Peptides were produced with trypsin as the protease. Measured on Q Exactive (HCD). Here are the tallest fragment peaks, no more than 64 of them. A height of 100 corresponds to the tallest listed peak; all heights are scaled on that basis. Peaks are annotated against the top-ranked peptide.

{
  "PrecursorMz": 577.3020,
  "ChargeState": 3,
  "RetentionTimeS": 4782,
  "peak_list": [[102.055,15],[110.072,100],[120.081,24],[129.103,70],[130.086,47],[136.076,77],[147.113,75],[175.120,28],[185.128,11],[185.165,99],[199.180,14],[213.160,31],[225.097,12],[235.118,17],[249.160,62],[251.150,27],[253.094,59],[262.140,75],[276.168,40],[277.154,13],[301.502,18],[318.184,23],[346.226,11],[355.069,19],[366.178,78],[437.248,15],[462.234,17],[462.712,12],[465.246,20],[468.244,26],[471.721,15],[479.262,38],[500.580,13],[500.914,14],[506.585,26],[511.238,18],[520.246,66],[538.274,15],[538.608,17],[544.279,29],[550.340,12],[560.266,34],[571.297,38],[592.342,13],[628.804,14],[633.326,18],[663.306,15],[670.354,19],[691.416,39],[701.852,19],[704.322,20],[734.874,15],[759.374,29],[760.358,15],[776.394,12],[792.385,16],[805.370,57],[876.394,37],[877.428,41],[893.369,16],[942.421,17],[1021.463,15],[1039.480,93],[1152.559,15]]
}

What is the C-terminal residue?
Lysine, i.e. K.

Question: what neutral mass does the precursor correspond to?
With 1.00728 as the proton mass, (m/z − 1.00728) × 3 = 1728.884 Da.

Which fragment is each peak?
y1 +K (147.113), y2 +D (262.140), y6 (704.322), y7 +T (805.370), y8 +H (942.421), y8++ (471.721), y9 +P (1039.480), y9++ (520.246), y10 +L (1152.559), y11++ +L (633.326), y12++ +H (701.852), y12+++ (468.244), y13++ +D (759.374), y13+++ (506.585), y14+++ +L (544.279), b2 +VL (213.160), b4 +DH (465.246), b6 +LL (691.416), b12++ (670.354), b13++ +E (734.874), b14++ +D (792.385), y1-H2O (129.103), y1-NH3 (130.086), y8-H2O++ (462.712), y9-H2O (1021.463), y9-H2O++ (511.238), a2 (185.165), a4 (437.248), precursor-H2O+++ (571.297), internal DH-CO (225.097), internal PH (235.118), internal HL (251.150), internal DH (253.094), internal LDH (366.178), internal LDHL (479.262), Imm-E (102.055), Imm-H (110.072)

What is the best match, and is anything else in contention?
{"VLDHLLPHTQNAEDK": 0.99}